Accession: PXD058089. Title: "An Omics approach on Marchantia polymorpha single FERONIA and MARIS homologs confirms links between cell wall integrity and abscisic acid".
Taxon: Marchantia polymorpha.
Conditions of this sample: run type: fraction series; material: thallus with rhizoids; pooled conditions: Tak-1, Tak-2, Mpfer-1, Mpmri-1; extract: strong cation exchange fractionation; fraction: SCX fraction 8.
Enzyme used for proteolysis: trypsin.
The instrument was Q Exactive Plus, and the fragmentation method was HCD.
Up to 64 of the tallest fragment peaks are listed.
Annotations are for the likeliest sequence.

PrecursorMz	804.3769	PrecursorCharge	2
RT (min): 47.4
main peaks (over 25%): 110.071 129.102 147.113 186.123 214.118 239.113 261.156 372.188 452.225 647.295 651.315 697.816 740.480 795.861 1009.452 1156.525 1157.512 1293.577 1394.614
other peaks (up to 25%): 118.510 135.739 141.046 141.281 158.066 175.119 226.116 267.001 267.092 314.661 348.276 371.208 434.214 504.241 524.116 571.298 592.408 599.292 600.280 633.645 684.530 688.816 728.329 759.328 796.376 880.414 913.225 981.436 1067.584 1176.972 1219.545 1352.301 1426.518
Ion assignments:
| m/z | ion |
|---|---|
| 110.071 | imm(H) |
| 129.102 | y1-H2O |
| 147.113 | y1 |
| 186.123 | a2 |
| 214.118 | b2 |
| 239.113 | int. TH |
| 261.156 | y2 |
| 372.188 | y3-NH3 |
| 434.214 | b4-H2O |
| 452.225 | b4 |
| 504.241 | y4 |
| 571.298 | a5 |
| 599.292 | b5 |
| 647.295 | y10++ |
| 651.315 | y5 |
| 688.816 | y11-H2O++ |
| 697.816 | y11++ |
| 728.329 | b6 |
| 795.861 | p-NH3++ |
| 880.414 | y7 |
| 1009.452 | y8 |
| 1156.525 | y9 |
| 1219.545 | b10 |
| 1293.577 | y10 |
| 1394.614 | y11 |
Best hit: NVTHFETQFDQNK
Certainty: confident, 99%
Theoretical neutral mass: 1606.7376 Da
Mass error: +1.0 ppm
Cleavages seen: 10 of 12
Precursor neutral mass: 1606.739 Da
Order taken from the database: N1-V2, T7-Q8